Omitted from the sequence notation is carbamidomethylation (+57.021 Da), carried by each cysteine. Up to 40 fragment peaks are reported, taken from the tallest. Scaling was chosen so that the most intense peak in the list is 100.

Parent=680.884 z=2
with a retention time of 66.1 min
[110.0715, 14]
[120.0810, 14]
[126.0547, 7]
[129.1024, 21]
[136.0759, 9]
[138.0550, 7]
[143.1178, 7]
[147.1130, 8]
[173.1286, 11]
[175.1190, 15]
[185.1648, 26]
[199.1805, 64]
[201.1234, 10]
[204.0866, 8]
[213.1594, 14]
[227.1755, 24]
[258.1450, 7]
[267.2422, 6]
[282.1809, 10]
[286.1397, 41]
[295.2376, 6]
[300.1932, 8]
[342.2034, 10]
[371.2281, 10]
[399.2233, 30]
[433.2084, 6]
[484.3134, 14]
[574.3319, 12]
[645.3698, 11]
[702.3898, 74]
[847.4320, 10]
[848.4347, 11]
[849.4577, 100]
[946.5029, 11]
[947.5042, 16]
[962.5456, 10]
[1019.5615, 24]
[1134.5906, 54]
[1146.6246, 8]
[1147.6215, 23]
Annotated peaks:
ion	m/z
y1+ +R	175.1190
y5+	574.3319
y6+ +A	645.3698
y7+ +G	702.3898
y8+ +F	849.4577
y9+ +L	962.5456
y10+ +G	1019.5615
y11+ +D	1134.5906
b2+ +LL	227.1755
b3+ +D	342.2034
b4+ +G	399.2233
a2+	199.1805
a4+	371.2281
internal LDG	286.1397
internal DGLF	433.2084
Imm-F	120.0810
Proposed sequence: LLDGLFGATNAIR
Estimated confidence: almost certain
PTMs: none | Calculated mass: 1359.7510 Da | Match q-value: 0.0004 | Observed mass: 1359.753 Da

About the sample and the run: The sample is from Psylliodes chrysocephalus. Sample conditions: material: whole body, adult females (pool of 4). Digestion: trypsin. Acquisition details: instrument Q Exactive, fragmentation HCD.